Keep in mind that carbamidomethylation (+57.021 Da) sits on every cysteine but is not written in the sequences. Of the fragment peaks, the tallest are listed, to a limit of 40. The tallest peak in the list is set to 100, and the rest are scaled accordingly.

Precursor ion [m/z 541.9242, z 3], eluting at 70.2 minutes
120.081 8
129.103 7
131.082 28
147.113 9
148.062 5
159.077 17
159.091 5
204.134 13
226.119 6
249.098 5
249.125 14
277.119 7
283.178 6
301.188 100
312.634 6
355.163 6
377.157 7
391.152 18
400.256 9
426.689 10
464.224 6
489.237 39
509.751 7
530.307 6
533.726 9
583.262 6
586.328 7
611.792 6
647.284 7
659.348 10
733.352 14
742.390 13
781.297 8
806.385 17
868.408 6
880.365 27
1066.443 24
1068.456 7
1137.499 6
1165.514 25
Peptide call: SAPEQHCEVWVPGK, strong, 90%
Calculated mass: 1622.7511 Da; Bonds covered: 6 of 13; Protein's organism: Caenorhabditis elegans; Neutral mass: 1622.751 Da; Residues the ladder does not order: S1-A2, P3-V9
Annotation:
* 129.103 = y1-H2O
* 131.082 = a2
* 147.113 = y1
* 159.077 = b2
* 159.091 = immonium W
* 204.134 = y2
* 283.178 = y3-H2O
* 301.188 = y3
* 355.163 = int. PEQ
* 400.256 = y4
* 489.237 = y12^3+
* 586.328 = y5
* 611.792 = y10-NH3^2+
* 733.352 = y12^2+
* 781.297 = int. PEQHCE

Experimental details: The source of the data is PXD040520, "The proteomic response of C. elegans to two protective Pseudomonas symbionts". The sample was taken from Caenorhabditis elegans. Digestion enzyme: trypsin. Fragment spectra were generated by HCD and measured on Orbitrap Fusion Lumos.